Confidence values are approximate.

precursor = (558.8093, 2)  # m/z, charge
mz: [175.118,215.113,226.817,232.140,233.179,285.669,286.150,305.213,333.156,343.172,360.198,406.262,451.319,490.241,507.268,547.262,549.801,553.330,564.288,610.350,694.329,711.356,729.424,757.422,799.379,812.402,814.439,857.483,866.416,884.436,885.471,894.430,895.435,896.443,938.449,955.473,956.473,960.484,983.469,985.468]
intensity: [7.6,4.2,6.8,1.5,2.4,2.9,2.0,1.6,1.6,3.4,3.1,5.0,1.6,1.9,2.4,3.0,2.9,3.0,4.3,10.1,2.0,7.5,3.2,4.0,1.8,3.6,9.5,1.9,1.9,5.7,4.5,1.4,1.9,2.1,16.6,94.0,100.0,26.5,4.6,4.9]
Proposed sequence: [+304.2071]-TFGFGAGR, 0.99
Molecular formula: C45[13C]7H78N12[15N]2O13; Theoretical neutral mass: 1115.6048 Da; Error: -0.7 ppm; Explained intensity: 24%; Backbone bonds with an ion: 7 of 7; Neutral mass: 1115.604 Da; Stretches of unproven order: none
Fragment matches: y1+ = 175.118; y2-NH3+ = 215.113; y2+ = 232.140; y3-NH3+ = 286.150; cleaved tag = 305.213; int(GFGA) = 333.156; y4-NH3+ = 343.172; y4+ = 360.198; b1+ = 406.262; y5-NH3+ = 490.241; y5+ = 507.268; y6-NH3+ = 547.262; precursor-H2O++ = 549.801; b2+ = 553.330; y6+ = 564.288; b3+ = 610.350; y7-NH3+ = 694.329; y7+ = 711.356; a4+ = 729.424; b4+ = 757.422; b5+ = 814.439; a6+ = 857.483; b6+ = 885.471

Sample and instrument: The sample was digested using trypsin. Acquired on Orbitrap Fusion Lumos.